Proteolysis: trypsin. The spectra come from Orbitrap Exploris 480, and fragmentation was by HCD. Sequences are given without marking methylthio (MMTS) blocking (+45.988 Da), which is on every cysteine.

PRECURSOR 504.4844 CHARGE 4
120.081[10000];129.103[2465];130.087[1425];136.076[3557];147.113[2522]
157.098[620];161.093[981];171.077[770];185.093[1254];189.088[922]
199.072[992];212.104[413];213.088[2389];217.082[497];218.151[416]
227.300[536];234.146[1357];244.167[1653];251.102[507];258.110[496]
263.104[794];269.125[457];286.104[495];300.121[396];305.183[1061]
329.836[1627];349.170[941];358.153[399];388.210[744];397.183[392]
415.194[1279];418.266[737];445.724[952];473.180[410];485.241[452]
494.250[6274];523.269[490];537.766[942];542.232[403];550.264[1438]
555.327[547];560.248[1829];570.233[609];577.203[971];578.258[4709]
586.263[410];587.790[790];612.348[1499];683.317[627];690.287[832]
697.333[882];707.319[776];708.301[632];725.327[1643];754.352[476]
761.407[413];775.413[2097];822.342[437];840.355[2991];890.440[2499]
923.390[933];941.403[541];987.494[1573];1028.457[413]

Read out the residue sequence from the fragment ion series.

A precursor at m/z 504.4844 with charge 4+ means a neutral mass of 2013.908 Da.

The y series goes from the C-terminus, and its starting value is water plus a proton (19.018):
y1 147.113: +128.095 = K
y2 234.146: +87.033 = S
y3 305.183: +71.037 = A
y4 418.266: +113.083 = L/I
y5 555.327: +137.061 = H
y6 612.348: +57.021 = G
y7 775.413: +163.065 = Y
y8 890.440: +115.027 = D
y9 987.494: +97.054 = P
The last y ion falls 1027.42 short of MH+, which corresponds to unidentified residues

b series, N-terminal end first, starting from the mass of a proton (1.007):
b? 415.194: +414.187 = unidentified residues
b? 578.258: +163.064 = Y
b? 725.327: +147.069 = F
b? 840.355: +115.028 = D
b? 941.403: +101.048 = T

Given the precursor mass, the b ion at 941.403 and the y ion at 987.494 break bonds that are 87.03 apart: S

What the steps support is [414.187]YFDTSPDYGHLASK; they leave the rest open. Read L as L or I.

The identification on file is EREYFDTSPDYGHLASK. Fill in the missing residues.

ERE weighs 414.186, for the gap of 414.187.
Total: 2013.907 Da calculated, 2013.908 Da from the precursor.

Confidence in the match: 99%
Annotated peaks:
120.081  imm. F
129.103  y1-18
130.087  y1-17
136.076  imm. Y
147.113  y1
157.098  int(SP-28)
161.093  int(TS-28)
171.077  int(TS-18)
185.093  int(SP)
189.088  int(TS)
199.072  int(DT-18)
213.088  int(PD)
217.082  int(DT)
234.146  y2
263.104  int(FD)
269.125  b2-17
300.121  int(SPD)
305.183  y3
329.836  y9(3+)
358.153  int(YGH)
388.210  y7(2+)
397.183  b3-18
415.194  b3
418.266  y4
445.724  y8(2+)
473.180  int(DYGH)
485.241  y9-18(2+)
494.250  y9(2+)
537.766  y10(2+)
550.264  a4
555.327  y5
560.248  b4-18
570.233  int(PDYGH)
578.258  b4
612.348  y6
683.317  int(PDYGHL)
697.333  a5
707.319  b5-18
708.301  b5-17
725.327  b5
775.413  y7
822.342  b6-18
840.355  b6
890.440  y8
923.390  b7-18
941.403  b7
987.494  y9